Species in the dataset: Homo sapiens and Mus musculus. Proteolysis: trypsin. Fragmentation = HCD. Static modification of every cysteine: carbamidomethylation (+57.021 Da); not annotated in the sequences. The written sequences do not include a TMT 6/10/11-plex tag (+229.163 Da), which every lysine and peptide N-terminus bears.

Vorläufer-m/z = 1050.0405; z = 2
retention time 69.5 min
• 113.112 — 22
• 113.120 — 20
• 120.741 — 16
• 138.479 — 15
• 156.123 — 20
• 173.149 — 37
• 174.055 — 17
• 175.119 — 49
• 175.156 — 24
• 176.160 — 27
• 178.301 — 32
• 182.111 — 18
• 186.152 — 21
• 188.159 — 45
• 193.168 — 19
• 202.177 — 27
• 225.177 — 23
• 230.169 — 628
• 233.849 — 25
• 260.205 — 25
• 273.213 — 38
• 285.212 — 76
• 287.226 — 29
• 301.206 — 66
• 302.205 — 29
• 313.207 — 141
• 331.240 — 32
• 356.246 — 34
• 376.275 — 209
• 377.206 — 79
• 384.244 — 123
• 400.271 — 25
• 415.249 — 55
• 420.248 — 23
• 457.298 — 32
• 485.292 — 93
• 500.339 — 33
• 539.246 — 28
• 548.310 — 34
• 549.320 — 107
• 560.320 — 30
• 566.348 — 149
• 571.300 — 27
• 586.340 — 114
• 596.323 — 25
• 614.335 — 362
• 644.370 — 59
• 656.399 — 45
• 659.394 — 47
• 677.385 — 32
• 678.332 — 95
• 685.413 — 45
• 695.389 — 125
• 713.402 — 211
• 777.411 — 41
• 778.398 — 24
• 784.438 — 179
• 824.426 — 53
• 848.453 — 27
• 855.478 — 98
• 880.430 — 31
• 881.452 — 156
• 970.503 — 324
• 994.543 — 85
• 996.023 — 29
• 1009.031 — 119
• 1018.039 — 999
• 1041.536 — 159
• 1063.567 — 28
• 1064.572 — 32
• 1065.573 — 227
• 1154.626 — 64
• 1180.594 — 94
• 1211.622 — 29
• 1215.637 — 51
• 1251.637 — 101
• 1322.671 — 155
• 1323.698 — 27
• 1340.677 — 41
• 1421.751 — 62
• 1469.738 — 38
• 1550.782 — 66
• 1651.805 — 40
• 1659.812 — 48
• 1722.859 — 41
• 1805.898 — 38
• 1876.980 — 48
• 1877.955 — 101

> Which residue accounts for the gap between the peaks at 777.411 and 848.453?
A residue mass of 71.037, that of alanine (A), matches the observed gap of 71.042.

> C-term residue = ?
The residue is lysine (K).

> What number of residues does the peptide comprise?
15 residues.

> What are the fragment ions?
m/z 376.275: y1
m/z 566.348: y2
m/z 695.389: y3
m/z 824.426: y4
m/z 881.452: y5
m/z 994.543: y6
m/z 1065.573: y7
m/z 1180.594: y8
m/z 1251.637: y9
m/z 1322.671: y10
m/z 1421.751: y11
m/z 1550.782: y12
m/z 1651.805: y13
m/z 1722.859: y14
m/z 377.206: b1
m/z 678.332: b4
m/z 777.411: b5
m/z 848.453: b6
m/z 549.320: y2-NH3
m/z 677.385: y3-H2O
m/z 384.244: b2-CH4SO
m/z 485.292: b3-CH4SO
m/z 614.335: b4-CH4SO
m/z 713.402: b5-CH4SO
m/z 784.438: b6-CH4SO
m/z 855.478: b7-CH4SO
m/z 970.503: b8-CH4SO
m/z 1154.626: b10-CH4SO
m/z 1340.677: b12-CH4SO
m/z 420.248: a2
m/z 1018.039: precursor-CH4SO++
m/z 1041.536: precursor-NH3++
m/z 230.169: whole tag

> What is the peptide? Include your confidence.
M[Oxidation]ATEVAADALGEEW[Trp->Kynurenin]K
Conf.: very likely, 90%

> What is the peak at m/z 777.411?
That's b5 at m/z 777.411, in other words the first 5 residues (MATEV), charge 1+.